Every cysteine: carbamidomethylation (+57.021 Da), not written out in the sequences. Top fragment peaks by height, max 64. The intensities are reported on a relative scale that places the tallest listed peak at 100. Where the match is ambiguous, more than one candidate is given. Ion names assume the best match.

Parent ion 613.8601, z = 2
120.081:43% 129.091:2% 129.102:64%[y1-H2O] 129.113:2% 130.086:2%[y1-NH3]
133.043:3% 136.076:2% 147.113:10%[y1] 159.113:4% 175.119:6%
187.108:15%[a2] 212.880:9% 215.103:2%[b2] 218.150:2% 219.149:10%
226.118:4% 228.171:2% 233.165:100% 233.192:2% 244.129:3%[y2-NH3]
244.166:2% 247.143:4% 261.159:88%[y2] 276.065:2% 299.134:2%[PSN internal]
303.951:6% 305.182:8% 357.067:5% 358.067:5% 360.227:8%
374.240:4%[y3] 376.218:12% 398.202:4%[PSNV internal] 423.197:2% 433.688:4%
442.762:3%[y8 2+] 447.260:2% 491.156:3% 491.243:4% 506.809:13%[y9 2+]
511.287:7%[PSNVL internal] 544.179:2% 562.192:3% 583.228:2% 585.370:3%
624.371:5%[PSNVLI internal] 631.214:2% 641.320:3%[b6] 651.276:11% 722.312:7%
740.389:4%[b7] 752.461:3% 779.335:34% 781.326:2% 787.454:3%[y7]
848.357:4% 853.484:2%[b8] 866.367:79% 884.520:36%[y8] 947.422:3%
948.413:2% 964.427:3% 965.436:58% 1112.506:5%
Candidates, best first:
  DVKPSNVLINK, 99%
Calculated mass: 1225.7030 Da | Mass error: +2.1 ppm | Cleavages seen: 8 of 10 | Protein: Dual specificity mitogen-activated protein kinase kinase 3 (MAP2K3, P46734) | Protein positions: 190-200

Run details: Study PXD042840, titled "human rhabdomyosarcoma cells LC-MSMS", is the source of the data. The sample comes from Homo sapiens. Sample details: strain: RD cell line; EV-A71 strain H; material: cells; medium: DMEM with 2% FBS; treatment: EV-A71 infection + Pien Tze Huang; dose: 20 µg/mL Pien Tze Huang; MOI 0.01; time: 24 h. Proteolysis was carried out with trypsin. These are HCD spectra acquired on Q Exactive HF.